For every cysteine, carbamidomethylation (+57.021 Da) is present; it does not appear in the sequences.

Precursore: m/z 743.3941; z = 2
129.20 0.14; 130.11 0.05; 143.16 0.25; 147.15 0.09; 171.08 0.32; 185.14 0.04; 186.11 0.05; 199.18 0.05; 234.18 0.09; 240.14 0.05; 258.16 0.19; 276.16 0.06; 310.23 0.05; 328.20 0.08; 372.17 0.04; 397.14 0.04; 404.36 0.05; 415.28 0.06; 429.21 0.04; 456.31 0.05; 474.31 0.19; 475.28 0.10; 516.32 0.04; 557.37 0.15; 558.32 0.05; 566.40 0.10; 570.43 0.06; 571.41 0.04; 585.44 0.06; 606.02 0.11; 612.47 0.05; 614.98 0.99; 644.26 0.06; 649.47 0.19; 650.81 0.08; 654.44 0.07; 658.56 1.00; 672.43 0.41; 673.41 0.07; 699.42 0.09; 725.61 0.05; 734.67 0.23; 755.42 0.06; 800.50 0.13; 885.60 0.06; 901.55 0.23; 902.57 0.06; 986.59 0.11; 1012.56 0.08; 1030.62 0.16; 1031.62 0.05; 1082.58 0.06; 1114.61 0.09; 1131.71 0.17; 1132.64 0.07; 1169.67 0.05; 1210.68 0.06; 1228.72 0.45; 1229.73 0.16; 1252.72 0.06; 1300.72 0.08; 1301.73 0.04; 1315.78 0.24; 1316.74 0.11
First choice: AVSPTETKPTPTEK, probability 0.99
Modified residues: none
Molecular formula: C64H108N16O24
Precursor error: +0.9 ppm
Intensity explained: 78%
Cleavages seen: 10 of 13
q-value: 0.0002
Protein's organism: Homo sapiens
Order not fixed by the main ion series: A1-V2, P9-T10, P11-T12
Peak labels: 129.20 = y1-H2O, 143.16 = a2, 147.15 = y1, 171.08 = b2, 240.14 = b3-H2O, 258.16 = b3, 276.16 = y2, 474.31 = y4, 557.37 = a6 or y5-H2O, 566.40 = y10++, 585.44 = b6, 606.02 = b12++ or y11-H2O++, 614.98 = y11++, 649.47 = y12-H2O++, 654.44 = y6-H2O, 658.56 = y12++, 672.43 = y6, 673.41 = y6 13C, 734.67 = p-H2O++, 800.50 = y7, 901.55 = y8, 902.57 = y8 13C, 1012.56 = b10, 1030.62 = y9, 1031.62 = y9 13C, 1114.61 = y10-NH3, 1131.71 = y10, 1132.64 = y10 13C, 1228.72 = y11, 1229.73 = y11 13C, 1315.78 = y12, 1316.74 = y12 13C

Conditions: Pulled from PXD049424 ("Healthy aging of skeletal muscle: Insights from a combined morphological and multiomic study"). Species sampled: Homo sapiens. The sample: material: skeletal muscle biopsy; clinical group: healthy (no neuromuscular disorder); extract: whole tissue protein lysate, tryptic digest. The enzyme used for digestion was trypsin. Acquisition: HCD on Orbitrap Fusion Lumos. The fragment scans are low resolution (about ±0.5 m/z).